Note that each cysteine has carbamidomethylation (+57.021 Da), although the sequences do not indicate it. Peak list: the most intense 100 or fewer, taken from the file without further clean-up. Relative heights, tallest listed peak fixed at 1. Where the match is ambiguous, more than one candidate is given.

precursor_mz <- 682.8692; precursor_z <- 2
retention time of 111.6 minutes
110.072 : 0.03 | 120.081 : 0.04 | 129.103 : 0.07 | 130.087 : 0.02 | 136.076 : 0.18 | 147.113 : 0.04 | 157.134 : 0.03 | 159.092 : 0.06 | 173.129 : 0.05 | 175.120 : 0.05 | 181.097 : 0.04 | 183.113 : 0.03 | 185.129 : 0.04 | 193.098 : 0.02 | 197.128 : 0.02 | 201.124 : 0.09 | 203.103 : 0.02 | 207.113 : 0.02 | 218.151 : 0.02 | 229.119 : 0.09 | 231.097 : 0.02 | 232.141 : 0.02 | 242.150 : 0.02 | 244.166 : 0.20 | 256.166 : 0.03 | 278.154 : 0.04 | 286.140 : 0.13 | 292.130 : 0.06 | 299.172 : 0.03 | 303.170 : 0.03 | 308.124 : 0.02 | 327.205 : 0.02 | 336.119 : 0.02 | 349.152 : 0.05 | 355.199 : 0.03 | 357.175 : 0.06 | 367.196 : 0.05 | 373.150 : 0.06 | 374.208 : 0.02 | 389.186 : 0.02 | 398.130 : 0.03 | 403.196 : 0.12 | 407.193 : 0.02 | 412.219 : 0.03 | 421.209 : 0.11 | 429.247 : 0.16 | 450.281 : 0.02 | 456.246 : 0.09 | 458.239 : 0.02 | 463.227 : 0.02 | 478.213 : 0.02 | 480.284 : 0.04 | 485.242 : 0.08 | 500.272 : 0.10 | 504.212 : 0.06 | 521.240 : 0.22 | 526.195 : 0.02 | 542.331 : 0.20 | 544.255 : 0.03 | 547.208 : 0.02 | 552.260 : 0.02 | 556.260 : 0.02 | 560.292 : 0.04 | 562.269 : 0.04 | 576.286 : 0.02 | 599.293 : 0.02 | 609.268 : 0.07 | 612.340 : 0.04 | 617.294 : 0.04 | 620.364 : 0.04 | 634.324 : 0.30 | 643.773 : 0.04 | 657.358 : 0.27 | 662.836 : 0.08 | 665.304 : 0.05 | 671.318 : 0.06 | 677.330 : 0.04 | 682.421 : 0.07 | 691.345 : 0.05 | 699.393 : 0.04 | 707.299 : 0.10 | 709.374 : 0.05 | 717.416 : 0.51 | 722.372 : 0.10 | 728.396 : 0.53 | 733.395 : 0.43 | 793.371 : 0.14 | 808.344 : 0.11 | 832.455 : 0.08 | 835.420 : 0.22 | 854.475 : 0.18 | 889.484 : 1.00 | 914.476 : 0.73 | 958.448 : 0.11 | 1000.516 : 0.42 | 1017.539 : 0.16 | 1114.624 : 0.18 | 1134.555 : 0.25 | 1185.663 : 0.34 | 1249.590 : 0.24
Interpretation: LAYQGVVLNEMK - 99%
Mods: none; Chemical formula: C61H101N15O18S; Theoretical neutral mass: 1363.7170 Da; Matched intensity: 34%; Cleavages seen: 10 of 11; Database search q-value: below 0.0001; Neutral mass: 1363.724 Da; Residues the ladder does not order: L1-A2
Peak annotations: y1 = 147.113; y2 = 278.154; y3 = 407.193; y4 = 521.240; y5 = 634.324; y6 = 733.395; y6^2 = 367.196; y7 = 832.455; y8 = 889.484; y9 = 1017.539; b2 = 185.129; y1-18 = 129.103; y1-17 = 130.087; y3-18 = 389.186; y4-17 = 504.212; y5-17 = 617.294; y9-17 = 1000.516; y9-18^2 = 500.272; b4-18 = 458.239; a2 = 157.134; GVV internal = 256.166; VLN internal = 327.205; YQG internal = 349.152; LNE internal = 357.175; VLNE internal = 456.246; imm Y = 136.076
Probably mixed in: VTEDGNQLAFIHPTSTLAK, charge 3, m/z 681.36; its peaks: b2 = 201.124; y2 = 218.151; y6 = 620.364; y7 = 717.416; y8 = 854.475; y10 = 1114.624; y11 = 1185.663

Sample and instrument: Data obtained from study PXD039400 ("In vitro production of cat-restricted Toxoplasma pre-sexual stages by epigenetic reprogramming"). Species in the dataset: Homo sapiens and Toxoplasma gondii RH. Experimental condition: strain: RH AP2XII-1 mAID / AP2XI-2 mAID; material: infected human foreskin fibroblast cells; genotype: AP2XII-1 and AP2XI-2 conditional double knockdown (auxin-inducible degron); treatment: indole-3-acetic acid (AP2 depletion); time: 48 h; medium: DMEM with 10% fetal bovine serum. The digest was prepared with trypsin. MS instrument: Q Exactive HF.